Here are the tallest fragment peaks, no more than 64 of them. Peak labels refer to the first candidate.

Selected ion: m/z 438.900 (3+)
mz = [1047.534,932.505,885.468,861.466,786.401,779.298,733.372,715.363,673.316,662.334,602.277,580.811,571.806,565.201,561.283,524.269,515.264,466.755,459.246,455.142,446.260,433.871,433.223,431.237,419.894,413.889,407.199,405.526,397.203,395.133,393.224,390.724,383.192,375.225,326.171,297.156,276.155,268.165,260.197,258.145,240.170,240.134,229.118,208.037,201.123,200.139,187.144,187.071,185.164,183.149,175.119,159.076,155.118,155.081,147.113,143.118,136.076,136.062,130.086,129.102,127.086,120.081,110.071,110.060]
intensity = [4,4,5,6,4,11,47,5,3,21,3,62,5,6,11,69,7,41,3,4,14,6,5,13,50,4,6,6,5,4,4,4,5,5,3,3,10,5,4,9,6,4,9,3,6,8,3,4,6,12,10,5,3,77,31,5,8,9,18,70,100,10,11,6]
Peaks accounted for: {"147.113": "y1 +K", "276.155": "y2 +E", "375.225": "y3 +V", "446.260": "y4 +A", "561.283": "y5 +D", "662.334": "y6 +T", "733.372": "y7 +A", "861.466": "y8 +K", "431.237": "y8²⁺", "932.505": "y9 +A", "466.755": "y9²⁺", "1047.534": "y10 +D", "524.269": "y10²⁺", "580.811": "y11²⁺ +I", "419.894": "y12³⁺ +P", "155.081": "b2 +GP", "268.165": "b3 +I", "383.192": "b4 +D", "129.102": "y1-H2O", "130.086": "y1-NH3", "258.145": "y2-H2O", "715.363": "y7-H2O", "515.264": "y10-H2O²⁺", "571.806": "y11-H2O²⁺", "127.086": "a2", "240.170": "a3", "433.223": "precursor-NH3³⁺", "159.076": "internal DA-CO", "187.071": "internal DA", "200.139": "internal AK", "201.123": "internal ID-CO", "229.118": "internal ID", "326.171": "internal PID"}
Top candidate: GPIDAKATDAVEK
ID confidence: very high, 99%
Mods: none; Backbone bonds with an ion: 12 of 12; Organism: Pseudomonas aeruginosa; Measured neutral mass: 1313.678 Da

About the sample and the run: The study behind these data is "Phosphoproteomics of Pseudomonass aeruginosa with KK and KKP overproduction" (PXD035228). Species of origin: Pseudomonas aeruginosa PAO1. Enzyme: trypsin. Recorded with HCD fragmentation (instrument: Q Exactive HF).